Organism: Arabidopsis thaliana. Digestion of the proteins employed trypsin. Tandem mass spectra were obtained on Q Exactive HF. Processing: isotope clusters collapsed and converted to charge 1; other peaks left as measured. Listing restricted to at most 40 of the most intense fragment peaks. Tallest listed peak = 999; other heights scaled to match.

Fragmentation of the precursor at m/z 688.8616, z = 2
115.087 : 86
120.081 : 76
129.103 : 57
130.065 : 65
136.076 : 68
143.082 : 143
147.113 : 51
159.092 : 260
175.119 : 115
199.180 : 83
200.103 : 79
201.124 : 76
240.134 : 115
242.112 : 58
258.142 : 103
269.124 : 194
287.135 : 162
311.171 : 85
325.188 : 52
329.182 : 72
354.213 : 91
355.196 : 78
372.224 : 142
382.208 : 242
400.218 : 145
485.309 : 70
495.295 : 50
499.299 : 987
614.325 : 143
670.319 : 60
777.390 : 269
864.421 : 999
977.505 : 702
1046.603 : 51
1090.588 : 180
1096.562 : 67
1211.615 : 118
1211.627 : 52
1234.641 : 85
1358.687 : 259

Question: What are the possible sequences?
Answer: AAGSLLSYDPNLR [confident, 99%]

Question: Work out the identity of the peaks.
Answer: 864.42 [y7], 499.30 [y4], 977.51 [y8], 777.39 [y6], 382.21 [b5-H2O], 269.12 [b4-H2O], 1090.59 [y9], 287.14 [b4], 400.22 [b5], 143.08 [b2], 614.33 [y5], 372.22 [a5], 175.12 [y1], 115.09 [a2], 1234.64 [y11], 200.10 [b3], 201.12 [internal-SL], 329.18 [internal-AGSL], 136.08 [Imm-Y], 325.19 [internal-PNL], 495.30 [b6-H2O]